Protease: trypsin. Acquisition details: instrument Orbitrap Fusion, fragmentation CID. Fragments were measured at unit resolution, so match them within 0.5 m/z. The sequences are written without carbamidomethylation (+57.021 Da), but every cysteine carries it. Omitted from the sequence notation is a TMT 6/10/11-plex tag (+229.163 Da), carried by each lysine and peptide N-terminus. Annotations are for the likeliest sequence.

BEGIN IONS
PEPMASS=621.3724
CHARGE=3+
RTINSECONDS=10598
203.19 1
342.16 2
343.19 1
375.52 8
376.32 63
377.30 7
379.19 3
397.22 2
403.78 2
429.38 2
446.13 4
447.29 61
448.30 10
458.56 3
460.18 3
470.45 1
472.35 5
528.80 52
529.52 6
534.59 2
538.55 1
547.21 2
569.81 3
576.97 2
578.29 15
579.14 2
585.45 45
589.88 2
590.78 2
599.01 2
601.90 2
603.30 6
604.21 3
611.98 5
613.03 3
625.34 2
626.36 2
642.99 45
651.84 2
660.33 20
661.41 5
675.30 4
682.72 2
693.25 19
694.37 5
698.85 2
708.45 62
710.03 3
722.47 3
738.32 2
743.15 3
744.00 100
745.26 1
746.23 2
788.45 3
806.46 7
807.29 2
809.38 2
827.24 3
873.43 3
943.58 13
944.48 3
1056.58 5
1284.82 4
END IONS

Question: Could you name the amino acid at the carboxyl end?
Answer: Lysine, i.e. K.

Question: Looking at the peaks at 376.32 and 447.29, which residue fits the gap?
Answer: The separation is 70.97, consistent with alanine (A) at residue mass 71.04.

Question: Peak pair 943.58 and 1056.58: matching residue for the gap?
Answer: Observed difference: 113.00. Matching residue: leucine or isoleucine (L/I). Residue mass: 113.08.

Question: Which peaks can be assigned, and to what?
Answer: 376.32 (y1), 447.29 (y2), 460.18 (y6++), 472.35 (b6++), 528.80 (b7++), 547.21 (b3), 578.29 (y3), 579.14 (y3 13C), 585.45 (b8++), 642.99 (b9++), 660.33 (b4), 661.41 (b4 13C), 675.30 (y4-H2O), 693.25 (y4), 694.37 (y4 13C), 708.45 (b10++), 788.45 (y5-H2O), 806.46 (y5), 807.29 (y5 13C), 943.58 (b6), 944.48 (b6 13C), 1056.58 (b7), 1284.82 (b9)

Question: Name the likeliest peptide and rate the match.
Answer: FVALPWLLDMAK - confident, 99%

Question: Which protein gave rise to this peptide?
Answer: E3 ubiquitin-protein ligase HERC2 (PAPYR_6903, A0ABQ8UH86), residues 742 to 753.